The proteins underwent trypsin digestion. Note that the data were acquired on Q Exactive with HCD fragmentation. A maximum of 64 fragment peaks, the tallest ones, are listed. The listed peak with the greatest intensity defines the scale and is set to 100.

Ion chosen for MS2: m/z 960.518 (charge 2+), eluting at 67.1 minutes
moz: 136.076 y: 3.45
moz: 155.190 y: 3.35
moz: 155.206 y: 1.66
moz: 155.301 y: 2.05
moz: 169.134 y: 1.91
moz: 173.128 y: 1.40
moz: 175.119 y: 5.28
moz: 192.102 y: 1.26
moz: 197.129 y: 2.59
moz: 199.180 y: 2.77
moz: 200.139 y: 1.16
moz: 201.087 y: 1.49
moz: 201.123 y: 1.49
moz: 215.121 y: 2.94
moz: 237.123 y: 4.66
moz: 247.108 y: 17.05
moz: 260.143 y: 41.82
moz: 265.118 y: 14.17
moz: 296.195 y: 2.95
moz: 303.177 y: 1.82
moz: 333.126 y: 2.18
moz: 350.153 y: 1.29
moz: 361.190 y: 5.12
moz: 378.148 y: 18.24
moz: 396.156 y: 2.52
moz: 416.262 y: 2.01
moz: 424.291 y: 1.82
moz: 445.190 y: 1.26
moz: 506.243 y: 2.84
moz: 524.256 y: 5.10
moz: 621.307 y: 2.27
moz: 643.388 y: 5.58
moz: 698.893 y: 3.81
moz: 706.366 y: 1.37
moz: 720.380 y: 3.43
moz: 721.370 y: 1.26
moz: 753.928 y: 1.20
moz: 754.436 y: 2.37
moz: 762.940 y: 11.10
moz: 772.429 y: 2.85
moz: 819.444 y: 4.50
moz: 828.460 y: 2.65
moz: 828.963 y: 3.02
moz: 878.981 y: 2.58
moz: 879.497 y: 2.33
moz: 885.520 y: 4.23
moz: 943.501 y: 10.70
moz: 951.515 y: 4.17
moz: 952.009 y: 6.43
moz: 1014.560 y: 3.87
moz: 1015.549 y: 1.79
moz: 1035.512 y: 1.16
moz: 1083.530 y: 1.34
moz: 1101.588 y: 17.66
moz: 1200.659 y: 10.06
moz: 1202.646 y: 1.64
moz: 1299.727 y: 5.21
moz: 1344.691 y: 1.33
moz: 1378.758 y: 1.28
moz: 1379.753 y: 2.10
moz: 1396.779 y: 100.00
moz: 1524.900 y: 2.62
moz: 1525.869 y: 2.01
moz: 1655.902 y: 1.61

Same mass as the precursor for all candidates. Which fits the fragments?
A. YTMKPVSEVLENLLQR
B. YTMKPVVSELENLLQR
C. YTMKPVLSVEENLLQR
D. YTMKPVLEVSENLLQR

YTMKPVVSELENLLQR, option B. Matched b and y fragment ions: 21 for A, 23 for B, 19 for C and 19 for D.

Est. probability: 99%
Explained peaks: y1 at 175.119 | y2 at 303.177 | y3 at 416.262 | y5 at 643.388 | y6 at 772.429 | y7 at 885.520 | y8 at 1014.560 | y9 at 1101.588 | y10 at 1200.659 | y11 at 1299.727 | y12 at 1396.779 | y12++ at 698.893 | y13++ at 762.940 | y14 at 1655.902 | y14++ at 828.460 | y15++ at 878.981 | b2 at 265.118 | b3 at 396.156 | b4 at 524.256 | b5 at 621.307 | b6 at 720.380 | b7 at 819.444 | b9 at 1035.512 | y12-H2O at 1378.758 | y12-NH3 at 1379.753 | b2-H2O at 247.108 | b3-H2O at 378.148 | b4-H2O at 506.243 | a2 at 237.123 | parent-H2O++ at 951.515 | parent-NH3++ at 952.009 | PV-CO internal at 169.134 | PV internal at 197.129 | MK internal at 260.143 | PVV internal at 296.195 | TMK internal at 361.190 | KPVV internal at 424.291 | imm(Y) at 136.076 | y14++ isotope at 828.963